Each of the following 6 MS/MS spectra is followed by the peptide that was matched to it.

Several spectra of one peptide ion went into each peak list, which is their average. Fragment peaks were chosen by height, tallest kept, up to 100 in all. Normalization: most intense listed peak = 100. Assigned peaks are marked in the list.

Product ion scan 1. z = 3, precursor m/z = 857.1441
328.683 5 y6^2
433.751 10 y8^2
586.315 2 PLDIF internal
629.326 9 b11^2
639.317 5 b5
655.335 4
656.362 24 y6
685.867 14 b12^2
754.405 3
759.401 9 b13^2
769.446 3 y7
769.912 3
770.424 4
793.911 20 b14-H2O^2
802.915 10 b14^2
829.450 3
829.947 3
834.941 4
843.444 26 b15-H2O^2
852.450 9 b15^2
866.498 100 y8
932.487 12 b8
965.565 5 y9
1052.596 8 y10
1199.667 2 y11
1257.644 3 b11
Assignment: FATYRPPVPLDIFSVPIPPSSIR, probability 0.90

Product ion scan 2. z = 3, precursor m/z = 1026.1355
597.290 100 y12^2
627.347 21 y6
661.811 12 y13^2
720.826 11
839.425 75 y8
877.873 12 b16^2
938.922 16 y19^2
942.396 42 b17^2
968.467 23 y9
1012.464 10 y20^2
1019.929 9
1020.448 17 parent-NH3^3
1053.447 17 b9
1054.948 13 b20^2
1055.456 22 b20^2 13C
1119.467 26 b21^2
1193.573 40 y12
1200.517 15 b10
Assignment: ESDEHLGWVFPAAADEEPGAEPDPLNGAR, probability 0.90

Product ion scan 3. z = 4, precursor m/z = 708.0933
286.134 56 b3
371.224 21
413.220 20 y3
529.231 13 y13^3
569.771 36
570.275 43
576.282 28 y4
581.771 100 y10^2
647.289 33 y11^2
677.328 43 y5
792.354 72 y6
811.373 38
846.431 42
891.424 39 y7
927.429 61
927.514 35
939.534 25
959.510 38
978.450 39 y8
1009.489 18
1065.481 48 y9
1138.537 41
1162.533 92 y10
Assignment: GIDIPDVAHVINYEMPSSVDTYTHR, probability 0.90

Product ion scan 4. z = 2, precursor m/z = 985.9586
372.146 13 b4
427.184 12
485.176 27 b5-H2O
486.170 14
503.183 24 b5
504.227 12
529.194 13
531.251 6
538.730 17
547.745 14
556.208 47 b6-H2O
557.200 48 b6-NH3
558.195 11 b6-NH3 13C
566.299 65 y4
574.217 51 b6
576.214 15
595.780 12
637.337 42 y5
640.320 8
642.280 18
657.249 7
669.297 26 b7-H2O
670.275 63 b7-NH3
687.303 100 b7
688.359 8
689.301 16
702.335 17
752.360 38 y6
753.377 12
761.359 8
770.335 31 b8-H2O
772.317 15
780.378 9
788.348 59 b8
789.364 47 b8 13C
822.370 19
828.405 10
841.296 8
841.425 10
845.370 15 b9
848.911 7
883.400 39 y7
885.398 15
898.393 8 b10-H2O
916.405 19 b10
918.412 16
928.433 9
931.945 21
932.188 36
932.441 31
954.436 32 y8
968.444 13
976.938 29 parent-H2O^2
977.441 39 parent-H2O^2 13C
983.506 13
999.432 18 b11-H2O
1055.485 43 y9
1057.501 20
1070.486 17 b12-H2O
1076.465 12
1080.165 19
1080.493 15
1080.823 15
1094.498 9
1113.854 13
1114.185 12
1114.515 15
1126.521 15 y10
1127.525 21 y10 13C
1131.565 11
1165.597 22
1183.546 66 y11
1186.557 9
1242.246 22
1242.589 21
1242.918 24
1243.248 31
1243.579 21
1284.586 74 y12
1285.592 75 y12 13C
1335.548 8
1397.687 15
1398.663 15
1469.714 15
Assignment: EGANMAITGATAMDAPFFR, probability 0.99

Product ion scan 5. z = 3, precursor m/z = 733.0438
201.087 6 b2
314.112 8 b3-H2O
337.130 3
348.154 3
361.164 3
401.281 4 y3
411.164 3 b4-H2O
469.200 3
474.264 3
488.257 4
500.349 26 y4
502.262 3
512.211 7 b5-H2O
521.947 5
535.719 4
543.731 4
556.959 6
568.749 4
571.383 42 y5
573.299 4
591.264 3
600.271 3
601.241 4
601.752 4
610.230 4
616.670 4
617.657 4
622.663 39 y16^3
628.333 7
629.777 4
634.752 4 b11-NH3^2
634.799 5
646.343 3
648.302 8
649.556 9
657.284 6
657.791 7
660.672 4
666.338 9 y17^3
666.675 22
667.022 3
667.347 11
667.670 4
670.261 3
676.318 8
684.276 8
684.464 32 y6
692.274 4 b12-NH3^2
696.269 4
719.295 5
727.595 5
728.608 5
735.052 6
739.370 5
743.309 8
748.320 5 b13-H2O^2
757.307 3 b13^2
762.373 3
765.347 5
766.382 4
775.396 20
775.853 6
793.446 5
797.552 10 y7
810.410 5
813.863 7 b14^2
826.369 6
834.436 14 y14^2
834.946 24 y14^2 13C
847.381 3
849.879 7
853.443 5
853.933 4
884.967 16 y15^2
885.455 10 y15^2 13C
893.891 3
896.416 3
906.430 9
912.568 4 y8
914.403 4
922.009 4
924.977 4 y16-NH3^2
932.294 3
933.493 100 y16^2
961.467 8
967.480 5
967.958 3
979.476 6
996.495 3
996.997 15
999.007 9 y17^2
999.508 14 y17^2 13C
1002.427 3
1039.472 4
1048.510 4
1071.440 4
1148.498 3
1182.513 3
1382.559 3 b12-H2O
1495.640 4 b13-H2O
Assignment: EAMPTPERDEEDLLAVLLR, probability 0.99

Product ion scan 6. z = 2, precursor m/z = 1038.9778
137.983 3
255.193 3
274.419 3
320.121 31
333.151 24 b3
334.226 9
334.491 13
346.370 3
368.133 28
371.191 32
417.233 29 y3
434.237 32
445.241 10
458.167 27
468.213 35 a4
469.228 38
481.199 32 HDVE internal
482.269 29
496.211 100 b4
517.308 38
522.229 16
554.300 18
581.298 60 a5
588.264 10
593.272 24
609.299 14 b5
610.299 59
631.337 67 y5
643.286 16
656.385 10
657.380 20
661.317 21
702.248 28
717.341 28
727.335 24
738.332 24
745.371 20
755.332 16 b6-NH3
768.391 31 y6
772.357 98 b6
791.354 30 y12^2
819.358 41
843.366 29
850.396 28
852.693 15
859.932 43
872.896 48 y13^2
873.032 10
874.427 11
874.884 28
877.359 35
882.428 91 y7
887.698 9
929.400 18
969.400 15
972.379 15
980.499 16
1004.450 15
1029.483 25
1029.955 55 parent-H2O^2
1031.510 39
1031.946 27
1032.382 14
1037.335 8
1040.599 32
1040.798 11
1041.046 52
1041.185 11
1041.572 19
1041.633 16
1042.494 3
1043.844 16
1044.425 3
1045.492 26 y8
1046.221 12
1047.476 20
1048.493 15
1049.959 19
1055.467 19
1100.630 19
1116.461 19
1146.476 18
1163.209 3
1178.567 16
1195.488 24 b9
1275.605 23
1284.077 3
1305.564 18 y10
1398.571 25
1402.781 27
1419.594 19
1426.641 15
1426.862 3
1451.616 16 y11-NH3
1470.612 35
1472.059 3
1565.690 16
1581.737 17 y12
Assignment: FGQYIYEMYNHDVELR, probability 0.99

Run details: organism=Zea mays. Fragmentation method: CID.